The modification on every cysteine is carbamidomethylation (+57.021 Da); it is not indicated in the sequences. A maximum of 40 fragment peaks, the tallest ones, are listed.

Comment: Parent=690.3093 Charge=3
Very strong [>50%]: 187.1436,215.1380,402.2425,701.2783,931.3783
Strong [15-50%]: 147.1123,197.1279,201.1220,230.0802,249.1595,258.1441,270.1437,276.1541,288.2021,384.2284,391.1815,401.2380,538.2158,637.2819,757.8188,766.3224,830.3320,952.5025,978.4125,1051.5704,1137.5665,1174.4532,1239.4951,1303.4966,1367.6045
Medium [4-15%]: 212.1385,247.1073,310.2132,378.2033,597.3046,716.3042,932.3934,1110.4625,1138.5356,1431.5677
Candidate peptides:
  ITLYM[Oxidation]KEDQTEYM[Oxidation]DEK: 99%
PTMs: oxidation on M5 and oxidation on M13
Theoretical neutral mass: 2067.9017 Da
Matched intensity: 53%
Backbone bonds with an ion: 11 of 15
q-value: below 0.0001
Protein match: HSP90A (MEDL_57432, A0A8S3UNI6)
Position in protein: 440-455
Neutral mass: 2067.906 Da
Peak labels: 147.1123 (y1) | 276.1541 (y2) | 391.1815 (y3) | 538.2158 (y4) | 701.2783 (y5) | 1174.4532 (y9) | 1303.4966 (y10) | 716.3042 (y11++) | 978.4125 (y15++) | 215.1380 (b2) | 1138.5356 (b9) | 258.1441 (y2-H2O) | 637.2819 (y5-CH4SO) | 766.3224 (y6-CH4SO) | 1239.4951 (y10-CH4SO) | 197.1279 (b2-H2O) | 310.2132 (b3-H2O) | 187.1436 (a2) | 378.2033 (int. TLY)

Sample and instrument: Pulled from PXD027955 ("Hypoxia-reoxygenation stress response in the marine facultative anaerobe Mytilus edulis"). The sample material stems from Mytilus edulis. Sample details: material: digestive gland mitochondria; extract: phosphoprotein enrichment; treatment: normoxic control. Protein digestion was performed with trypsin. Recorded on Q Exactive.